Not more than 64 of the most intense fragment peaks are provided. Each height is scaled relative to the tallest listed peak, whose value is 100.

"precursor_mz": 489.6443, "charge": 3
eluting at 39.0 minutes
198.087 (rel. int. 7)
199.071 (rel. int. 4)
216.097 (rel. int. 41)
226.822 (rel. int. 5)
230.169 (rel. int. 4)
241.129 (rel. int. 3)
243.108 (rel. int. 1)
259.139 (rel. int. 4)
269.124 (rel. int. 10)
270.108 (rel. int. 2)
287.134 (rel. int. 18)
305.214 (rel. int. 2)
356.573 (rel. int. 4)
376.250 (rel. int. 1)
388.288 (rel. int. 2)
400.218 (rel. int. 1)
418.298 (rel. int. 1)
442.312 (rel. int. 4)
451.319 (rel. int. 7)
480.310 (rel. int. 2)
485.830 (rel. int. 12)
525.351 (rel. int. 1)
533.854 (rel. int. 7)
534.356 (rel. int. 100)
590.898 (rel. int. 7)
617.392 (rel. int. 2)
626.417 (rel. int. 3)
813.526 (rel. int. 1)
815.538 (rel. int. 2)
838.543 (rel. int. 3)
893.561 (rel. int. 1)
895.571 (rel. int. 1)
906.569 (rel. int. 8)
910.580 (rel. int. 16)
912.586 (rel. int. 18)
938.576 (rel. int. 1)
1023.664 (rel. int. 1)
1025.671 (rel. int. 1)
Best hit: NTAIPSK(tmtpro)K(tmtpro)
Estimated confidence: confident
Elemental formula: C53[13C]14H117N13[15N]4O18 | Calculated monoisotopic mass: 1465.9114 Da | Error: -0.2 ppm | Intensity explained: 73% | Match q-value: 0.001 | Species: Bdellovibrio bacteriovorus | Measured neutral mass: 1465.911 Da
Annotated peaks: 198.087 (b_2-H2O), 199.071 (b_2-NH3), 216.097 (b_2), 259.139 (a_3), 269.124 (b_3-H2O), 270.108 (b_3-NH3), 287.134 (b_3), 305.214 (tag ion), 400.218 (b_4), 442.312 (y_2(2+)), 451.319 (y_1), 485.830 (y_3(2+)), 525.351 (y_4-H2O(2+)), 534.356 (y_4(2+)), 590.898 (y_5(2+)), 617.392 (internal PSK(tmtpro)), 626.417 (y_6(2+))

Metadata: Peptides were generated by digestion with trypsin. Measured on Orbitrap Fusion Lumos.